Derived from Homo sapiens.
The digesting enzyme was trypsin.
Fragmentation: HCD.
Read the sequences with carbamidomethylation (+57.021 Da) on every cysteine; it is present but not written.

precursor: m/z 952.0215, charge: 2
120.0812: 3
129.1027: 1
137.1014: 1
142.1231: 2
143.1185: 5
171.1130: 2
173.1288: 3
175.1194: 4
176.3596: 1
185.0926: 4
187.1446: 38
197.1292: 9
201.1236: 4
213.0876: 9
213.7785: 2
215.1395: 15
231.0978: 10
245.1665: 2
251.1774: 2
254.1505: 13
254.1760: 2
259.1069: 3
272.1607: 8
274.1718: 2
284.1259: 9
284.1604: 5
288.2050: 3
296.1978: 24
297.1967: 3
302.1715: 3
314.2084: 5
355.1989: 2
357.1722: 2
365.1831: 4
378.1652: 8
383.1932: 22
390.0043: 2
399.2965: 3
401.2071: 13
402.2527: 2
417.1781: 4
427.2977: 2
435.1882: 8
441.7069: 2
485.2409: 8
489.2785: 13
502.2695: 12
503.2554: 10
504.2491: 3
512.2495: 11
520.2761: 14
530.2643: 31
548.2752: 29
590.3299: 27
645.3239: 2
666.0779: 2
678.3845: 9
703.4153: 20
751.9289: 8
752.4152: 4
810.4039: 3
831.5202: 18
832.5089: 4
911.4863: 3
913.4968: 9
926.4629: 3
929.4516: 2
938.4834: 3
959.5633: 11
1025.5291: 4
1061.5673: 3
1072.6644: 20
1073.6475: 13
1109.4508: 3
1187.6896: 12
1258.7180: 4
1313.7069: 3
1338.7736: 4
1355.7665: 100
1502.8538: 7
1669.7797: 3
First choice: GLTEFPADLQKLTSNLR (prob. 99%)
Mods: none | Error: +3.9 ppm | Explained intensity: 71% | Backbone bonds with an ion: 15 of 16 | Protein: Leucine-rich repeat-containing protein 57 (LRRC57, Q8N9N7) | Observed mass: 1902.028 Da | Order not shown by the fragments: G1-L2
Identified fragments: 175.1194 y1 | 288.2050 y2 | 402.2527 y3 | 489.2785 y4 | 590.3299 y5 | 703.4153 y6 | 831.5202 y7 | 959.5633 y8 | 1072.6644 y9 | 1187.6896 y10 | 1258.7180 y11 | 1355.7665 y12 | 678.3845 y12^2+ | 1502.8538 y13 | 751.9289 y13^2+ | 171.1130 b2 | 272.1607 b3 | 401.2071 b4 | 548.2752 b5 | 645.3239 b6 | 1313.7069 b12 | 254.1505 b3-18 | 383.1932 b4-18 | 530.2643 b5-18 | 926.4629 b9-18 | 143.1185 a2 | 520.2761 a5 | 187.1446 internal-LT-28 | 197.1292 internal-LT-18 | 213.0876 internal-TE-18 | 215.1395 internal-LT | 231.0978 internal-TE | 284.1259 internal-PAD | 284.1604 internal-LTS-18 | 302.1715 internal-LTS | 120.0812 imm. F